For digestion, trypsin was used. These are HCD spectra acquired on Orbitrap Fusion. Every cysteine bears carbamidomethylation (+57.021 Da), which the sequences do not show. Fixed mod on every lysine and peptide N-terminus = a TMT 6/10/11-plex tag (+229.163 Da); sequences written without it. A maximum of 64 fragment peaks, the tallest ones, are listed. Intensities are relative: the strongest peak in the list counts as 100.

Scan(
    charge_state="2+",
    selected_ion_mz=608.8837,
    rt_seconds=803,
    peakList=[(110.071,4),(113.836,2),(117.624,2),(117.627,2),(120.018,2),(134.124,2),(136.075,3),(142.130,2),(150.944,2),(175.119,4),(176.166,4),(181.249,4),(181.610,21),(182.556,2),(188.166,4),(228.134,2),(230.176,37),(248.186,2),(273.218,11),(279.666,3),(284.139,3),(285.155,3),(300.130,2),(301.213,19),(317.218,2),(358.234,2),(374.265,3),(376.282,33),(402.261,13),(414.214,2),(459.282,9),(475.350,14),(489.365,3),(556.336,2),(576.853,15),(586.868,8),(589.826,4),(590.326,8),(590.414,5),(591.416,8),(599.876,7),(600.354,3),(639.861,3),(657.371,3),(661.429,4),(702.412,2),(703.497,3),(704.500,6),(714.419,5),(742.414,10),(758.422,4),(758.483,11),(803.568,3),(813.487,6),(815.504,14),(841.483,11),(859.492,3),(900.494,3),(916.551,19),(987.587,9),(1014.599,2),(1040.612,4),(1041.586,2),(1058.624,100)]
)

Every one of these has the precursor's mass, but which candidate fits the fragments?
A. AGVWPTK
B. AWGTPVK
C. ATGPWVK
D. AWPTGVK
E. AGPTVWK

Option C, ATGPWVK.

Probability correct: 0.99
Peak identities: 376.282 y1 | 301.213 b1 | 916.551 y6 | 475.350 y2 | 815.504 y5 | 402.261 b2 | 758.483 y4 | 273.218 a1 | 841.483 b6 | 742.414 b5 | 459.282 b3 | 599.876 p-H2O++ | 813.487 a6 | 714.419 a5 | 661.429 y3 | 374.265 a2 | 556.336 b4